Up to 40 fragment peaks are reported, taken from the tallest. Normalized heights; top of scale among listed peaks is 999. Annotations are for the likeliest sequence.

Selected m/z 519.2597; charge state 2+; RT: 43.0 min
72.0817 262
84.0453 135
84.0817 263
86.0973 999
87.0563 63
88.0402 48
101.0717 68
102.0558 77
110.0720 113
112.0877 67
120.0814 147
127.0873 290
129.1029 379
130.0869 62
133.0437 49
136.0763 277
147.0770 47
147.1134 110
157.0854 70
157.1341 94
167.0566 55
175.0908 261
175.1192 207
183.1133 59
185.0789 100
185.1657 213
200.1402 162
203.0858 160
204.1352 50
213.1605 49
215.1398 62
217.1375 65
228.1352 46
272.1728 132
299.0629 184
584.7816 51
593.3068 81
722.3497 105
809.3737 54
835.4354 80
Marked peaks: imm L/I = 86.0973; y1-18 = 129.1029; imm K-17 = 84.0817; a2 = 175.0908; y2-18 = 200.1402; b2 = 203.0858; imm F = 120.0814; imm E-18 = 84.0453; y1 = 147.1134; y6 = 722.3497; y5 = 593.3068; y7 = 835.4354; imm E = 102.0558; imm N = 87.0563; y1-17 = 130.0869
First choice: AMIENFNAK
Probability: 99%
Formula: C45H72N12O14S | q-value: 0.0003 | Stretches of unproven order: A1-M2, N5-A8

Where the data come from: Species of origin: Homo sapiens. Experimental condition: time: 7 h; method: label-free. Digestion was done with trypsin. Method used for fragmentation: HCD.